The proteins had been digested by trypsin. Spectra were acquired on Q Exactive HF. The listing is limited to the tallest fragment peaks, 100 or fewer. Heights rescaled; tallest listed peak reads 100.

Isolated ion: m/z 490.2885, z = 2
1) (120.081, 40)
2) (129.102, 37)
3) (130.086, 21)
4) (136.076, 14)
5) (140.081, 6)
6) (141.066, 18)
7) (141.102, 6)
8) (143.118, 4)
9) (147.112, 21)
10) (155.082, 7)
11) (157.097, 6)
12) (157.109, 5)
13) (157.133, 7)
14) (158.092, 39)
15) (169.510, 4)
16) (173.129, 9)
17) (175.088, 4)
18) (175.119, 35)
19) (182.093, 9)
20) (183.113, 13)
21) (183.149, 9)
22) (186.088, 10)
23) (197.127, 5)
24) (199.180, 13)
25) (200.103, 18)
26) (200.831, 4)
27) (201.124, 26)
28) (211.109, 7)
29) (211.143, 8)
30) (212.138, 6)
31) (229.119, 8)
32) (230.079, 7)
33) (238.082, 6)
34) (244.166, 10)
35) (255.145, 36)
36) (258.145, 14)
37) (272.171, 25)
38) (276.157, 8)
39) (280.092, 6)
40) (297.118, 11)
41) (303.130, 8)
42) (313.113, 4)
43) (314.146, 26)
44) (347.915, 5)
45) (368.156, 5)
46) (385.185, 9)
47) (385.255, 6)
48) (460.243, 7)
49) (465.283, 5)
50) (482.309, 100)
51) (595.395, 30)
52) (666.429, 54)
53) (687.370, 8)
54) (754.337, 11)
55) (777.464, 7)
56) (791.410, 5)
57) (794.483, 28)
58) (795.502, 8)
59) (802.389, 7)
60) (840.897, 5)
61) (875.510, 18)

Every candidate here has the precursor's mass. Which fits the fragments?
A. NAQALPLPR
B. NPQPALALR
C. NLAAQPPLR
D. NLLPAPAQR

Which one? A, NAQALPLPR.

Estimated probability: 0.99
Assignments: 482.309 is y4+ | 666.429 is y6+ | 158.092 is a2+ | 255.145 is y2-NH3+ | 175.119 is y1+ | 595.395 is y5+ | 794.483 is y7+ | 314.146 is b3+ | 272.171 is y2+ | 200.103 is int(AQ) | 297.118 is b3-NH3+ | 186.088 is b2+ | 385.185 is b4+ | 183.149 is int(LP-CO) | 211.143 is int(LP) | 777.464 is y7-NH3+ | 385.255 is y3+ | 368.156 is b4-NH3+ | 157.109 is y1-H2O+ | 465.283 is y4-NH3+